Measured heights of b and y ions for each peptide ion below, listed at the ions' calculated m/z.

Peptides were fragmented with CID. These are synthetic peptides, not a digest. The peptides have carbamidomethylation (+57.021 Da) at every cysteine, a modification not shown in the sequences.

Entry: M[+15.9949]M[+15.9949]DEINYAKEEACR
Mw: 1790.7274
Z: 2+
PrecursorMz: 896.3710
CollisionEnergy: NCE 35
mz: [863.404,1140.510,664.272,792.367,1026.467,535.229,691.822,749.336,1253.594,1382.637,406.187,539.148,1497.664,1257.513,1000.375,652.232,929.338,410.105,1386.555,766.275,822.853,1128.470,627.301,570.759,295.078,729.300,1457.592,335.150,629.260,1617.623,809.315,513.737,432.206]
intensity: [100,76,65,49,41,38,34,34,30,23,22,19,17,12,12,12,11,10,10,9,8,8,7,7,6,5,4,3,3,3,2,1,1]
assignment: ["y7","y9","y5","y6","y8","y4","y11++","y12++","y10","y11","y3","b4","y12","b10","b8","b5","b7","b3","b11","b6","y13++","b9","y10++","y9++","b2","b12++","b12","y2","b10++","b13","b13++","y8++","y7++"]

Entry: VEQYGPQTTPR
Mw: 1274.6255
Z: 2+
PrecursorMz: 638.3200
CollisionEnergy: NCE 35
mz: [756.400,524.265,919.463,699.378,357.177,520.240,272.172,373.219,577.262,474.267,1047.522,1004.468,903.421,229.118,802.373,588.786,460.235,350.193,378.704,602.326,674.314,1101.521,1176.564]
intensity: [100,65,59,52,29,29,23,20,20,18,16,13,12,8,7,7,4,2,2,2,1,1,1]
assignment: ["y7","y9++","y8","y6","b3","b4","y2","y3","b5","y4","y9","b9","b8","b2","b7","y10++","y8++","y6++","y7++","y5","b6","b10","y10"]

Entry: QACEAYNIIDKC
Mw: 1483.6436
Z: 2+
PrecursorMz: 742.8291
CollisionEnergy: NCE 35
mz: [535.254,422.170,762.381,643.281,1285.555,723.277,307.143,925.445,1178.515,1063.488,996.482,648.339,950.404,560.213,1125.525,360.134,678.800,1306.610,1356.592]
intensity: [100,62,48,38,35,28,26,24,23,22,19,13,9,9,9,8,7,5,3]
assignment: ["y4","y3","y6","y10++","y10","b6","y2","y7","b10","b9","y8","y5","b8","b5","y9","b3","y11++","b11","y11"]

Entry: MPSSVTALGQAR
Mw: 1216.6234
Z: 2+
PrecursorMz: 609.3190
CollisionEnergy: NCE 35
mz: [543.799,544.320,716.405,815.473,431.236,989.537,502.233,902.505,615.357,403.165,1086.590,316.133,787.402,674.318,229.101,972.482,374.215,246.156,1043.519,175.119,844.423,495.272,308.182,603.281,358.706,408.240]
intensity: [100,100,64,32,24,18,17,13,12,9,8,6,5,4,3,3,3,3,2,1,1,1,1,1,1,1]
assignment: ["y11++","y5","y7","y8","y4","y10","b5","y9","y6","b4","y11","b3","b8","b7","b2","b10","y3","y2","b11","y1","b9","y10++","y6++","b6","y7++","y8++"]

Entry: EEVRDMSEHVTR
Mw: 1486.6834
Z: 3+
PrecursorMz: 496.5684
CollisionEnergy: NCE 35
mz: [430.208,487.722,256.651,375.235,629.289,615.306,557.235,512.294,976.404,276.167,606.769,364.688,728.369,641.337,565.772,175.119,760.329,847.361,679.828,259.092,321.172,514.262,424.184,380.668,657.293,257.635,974.436,315.148,188.121,859.409]
intensity: [100,58,39,36,36,27,25,19,17,14,13,12,10,9,6,5,4,4,4,4,3,3,2,2,2,2,1,1,1,1]
assignment: ["y7++","y8++","y4++","y3","b5","y10++","b9++","y4","b8","y2","b10++","y6++","y6","y5","y9++","y1","b6","b7","y11++","b2","y5++","b4","b7++","b6++","b11++","b4++","y8","b5++","y3++","y7"]

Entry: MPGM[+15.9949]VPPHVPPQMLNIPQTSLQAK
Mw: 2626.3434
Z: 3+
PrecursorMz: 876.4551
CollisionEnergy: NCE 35
mz: [833.453,962.459,821.899,1048.570,1099.611,764.877,708.335,1200.132,985.568,726.331,647.372,1098.104,532.226,863.390,436.745,1212.695,642.815,1284.623,784.927,775.431,546.325,1241.126,1141.578,951.517,1665.899,432.199,990.996,1041.520,1343.735,1171.622,433.157,459.293,926.967,346.208,530.259,1755.874,629.279,493.287,1059.511,1568.846,736.401,1415.663,1085.036,286.122,1528.747,1156.564,1471.794,1642.790,324.190,550.309,388.219,1764.968,872.484,1902.027,1999.079,1980.986,1852.927]
intensity: [100,33,25,23,13,12,8,7,6,6,6,6,5,5,5,4,4,4,4,3,3,2,2,2,2,2,2,2,2,2,2,2,1,1,1,1,1,1,1,1,1,1,1,1,1,1,1,1,1,1,1,1,1,1,1,1,1]
assignment: ["y15++","b9","b15++","y19++","y10","b14++","b13++","y22++","y9","b7","y6","y20++","b5","b8","y8++","y11","b12++","b12","y14++","y7","y5","b23++","b21++","y17++","y15","b8++","b18++","b19++","y12","y21++","b4","y4","b17++","y3","b10++","b16","b6","y9++","b10","y14","y13++","b13","b20++","b3","b14","b11","y13","b15","y6++","y10++","y7++","y16","y8","y17","y18","b18","b17"]

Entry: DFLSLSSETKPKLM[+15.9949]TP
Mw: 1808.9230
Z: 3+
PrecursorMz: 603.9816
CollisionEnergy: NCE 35
mz: [774.421,847.937,847.955,717.879,263.103,376.187,576.303,674.363,797.413,463.219,554.780,617.821,574.305,663.335,702.385,217.118,980.457,1108.552,530.789,723.896,879.409,750.367,466.268,667.354,303.170,477.238,364.154,931.528,1060.571,603.306]
intensity: [100,96,96,90,75,39,20,17,15,14,10,9,7,6,6,6,3,3,2,2,2,1,1,1,1,1,1,1,1,1]
assignment: ["y14++","b15++","y15++","y13++","b2","b3","b5","y12++","b14++","b4","b10++","y11++","y10++","b6","y6","y2","b9","b10","y9++","b13++","b8","b7","y8++","b12++","y5++","y4","y3","y8","y9","b11++"]

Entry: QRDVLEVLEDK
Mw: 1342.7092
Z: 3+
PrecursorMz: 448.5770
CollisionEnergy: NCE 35
mz: [420.732,504.266,371.198,603.335,732.377,499.262,391.182,302.171,306.677,741.389,612.346,262.140,477.274,541.796,423.234,366.692,840.457,252.637,599.309,250.135,400.194,147.113,285.167,608.333,530.282,845.461,472.769,200.601,143.087,196.095,131.574,953.541]
intensity: [100,94,88,66,53,44,43,38,36,33,32,24,18,14,12,11,9,7,5,4,3,2,1,1,1,1,1,1,1,1,1,1]
assignment: ["b7++","y4","b6++","y5","y6","b4","y3","y5++","b5++","b6","b5","y2","b8++","b9++","y7++","y6++","b7","y4++","b10++","b4++","b3","y1","b2","y10++","y9++","y7","y8++","b3++","b2++","y3++","y2++","b8"]